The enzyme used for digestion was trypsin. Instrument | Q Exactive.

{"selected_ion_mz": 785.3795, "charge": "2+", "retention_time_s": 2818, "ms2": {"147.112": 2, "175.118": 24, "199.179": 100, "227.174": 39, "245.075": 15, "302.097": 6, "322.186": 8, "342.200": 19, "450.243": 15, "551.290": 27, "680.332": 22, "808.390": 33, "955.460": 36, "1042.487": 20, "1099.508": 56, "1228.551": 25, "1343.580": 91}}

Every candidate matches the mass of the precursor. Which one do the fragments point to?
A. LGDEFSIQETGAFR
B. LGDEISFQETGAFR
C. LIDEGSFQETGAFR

C.

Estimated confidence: confident
Peak assignments:
- y1, 175.118
- y2, 322.186
- y4, 450.243
- y5, 551.290
- y6, 680.332
- y7, 808.390
- y8, 955.460
- y9, 1042.487
- y10, 1099.508
- y11, 1228.551
- y12, 1343.580
- b2, 227.174
- b3, 342.200
- a2, 199.179
- internal DE, 245.075
- internal DEG, 302.097